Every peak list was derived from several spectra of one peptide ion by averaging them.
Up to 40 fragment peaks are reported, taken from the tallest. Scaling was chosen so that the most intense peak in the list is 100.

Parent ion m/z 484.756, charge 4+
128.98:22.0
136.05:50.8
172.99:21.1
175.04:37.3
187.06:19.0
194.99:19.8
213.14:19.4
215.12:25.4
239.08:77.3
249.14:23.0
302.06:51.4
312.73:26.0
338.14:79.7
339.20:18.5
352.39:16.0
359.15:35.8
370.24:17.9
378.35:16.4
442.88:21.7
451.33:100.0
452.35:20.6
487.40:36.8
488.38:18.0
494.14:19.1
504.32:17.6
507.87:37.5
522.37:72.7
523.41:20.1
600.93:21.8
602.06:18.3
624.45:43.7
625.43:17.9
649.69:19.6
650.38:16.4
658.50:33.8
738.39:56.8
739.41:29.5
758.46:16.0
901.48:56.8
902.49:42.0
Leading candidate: THVLAVN[Deamidated]GEIYNHQALR
Estimated probability: 85%
Competing matches: THVLAVNGEIYN[Deamidated]HQALR (10%)
These differ only in where the modification sits.
Theoretical neutral mass: 1934.9963 Da; Matched intensity: 70%; Bonds covered: 13 of 16; Source protein: Asparagine synthetase B [glutamine-hydrolyzing] (asnB, P22106); Protein positions: 69-85; Residues whose order the peaks leave open: T1-H2, G8-E9, A15-L16
Interpreted peaks under the best match:
- imm Y, 136.05
- y1, 175.04
- b2, 239.08
- y5^2, 312.73
- b3, 338.14
- y3, 359.15
- b4, 451.33
- b4 iso1, 452.35
- y4, 487.40
- b5-H2O, 504.32
- y8^2, 507.87
- b5, 522.37
- b5 iso1, 523.41
- y10^2, 600.93
- y5, 624.45
- y5 iso1, 625.43
- y11^2, 658.50
- y6, 738.39
- y6 iso1, 739.41
- y7, 901.48
- y7 iso1, 902.49

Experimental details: Sample species: Escherichia coli. Dissociation method: HCD. Fragment tolerance: 0.5 m/z.